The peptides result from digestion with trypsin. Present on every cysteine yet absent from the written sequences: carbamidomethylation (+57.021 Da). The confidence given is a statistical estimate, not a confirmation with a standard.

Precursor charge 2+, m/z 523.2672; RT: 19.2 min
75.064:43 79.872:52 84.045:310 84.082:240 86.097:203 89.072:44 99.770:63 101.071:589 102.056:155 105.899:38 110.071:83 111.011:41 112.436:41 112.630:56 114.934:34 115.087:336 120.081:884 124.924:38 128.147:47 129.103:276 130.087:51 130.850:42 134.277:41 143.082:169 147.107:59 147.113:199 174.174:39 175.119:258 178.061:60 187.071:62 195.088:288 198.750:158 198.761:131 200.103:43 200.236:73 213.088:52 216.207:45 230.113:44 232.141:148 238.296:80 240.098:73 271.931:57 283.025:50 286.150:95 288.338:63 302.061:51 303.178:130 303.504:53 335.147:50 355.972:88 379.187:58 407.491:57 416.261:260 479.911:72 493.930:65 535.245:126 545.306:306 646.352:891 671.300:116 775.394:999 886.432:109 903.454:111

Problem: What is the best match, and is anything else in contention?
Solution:
1) AAQETEIQR | 99%

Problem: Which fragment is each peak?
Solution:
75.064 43 ?
79.872 52 ?
84.045 310 immonium E-H2O
84.082 240 ?
86.097 203 immonium L/I
89.072 44 ?
99.770 63 ?
101.071 589 immonium Q
102.056 155 immonium E
105.899 38 ?
110.071 83 ?
111.011 41 ?
112.436 41 ?
112.630 56 ?
114.934 34 ?
115.087 336 a(2)+
120.081 884 ?
124.924 38 ?
128.147 47 ?
129.103 276 ?
130.087 51 ?
130.850 42 ?
134.277 41 ?
143.082 169 b(2)+
147.107 59 ?
147.113 199 ?
174.174 39 ?
175.119 258 y(1)+
178.061 60 ?
187.071 62 ?
195.088 288 ?
198.750 158 ?
198.761 131 ?
200.103 43 internal-AQ
200.236 73 ?
213.088 52 ?
216.207 45 ?
230.113 44 ?
232.141 148 ?
238.296 80 ?
240.098 73 ?
271.931 57 ?
283.025 50 ?
286.150 95 y(2)-NH3+
288.338 63 ?
302.061 51 ?
303.178 130 y(2)+
303.504 53 ?
335.147 50 ?
355.972 88 ?
379.187 58 ?
407.491 57 ?
416.261 260 y(3)+
479.911 72 ?
493.930 65 ?
535.245 126 ?
545.306 306 y(4)+
646.352 891 y(5)+
671.300 116 ?
775.394 999 y(6)+
886.432 109 y(7)-NH3+
903.454 111 y(7)+

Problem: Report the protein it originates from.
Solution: Leucine-rich repeat flightless-interacting protein 2 (A0A5K4F4D7), residues 17 to 25.

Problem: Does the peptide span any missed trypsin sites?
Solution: Count: 0.

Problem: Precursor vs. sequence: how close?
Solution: Compared with the calculated m/z (523.2673), the error amounts to -0.1 ppm.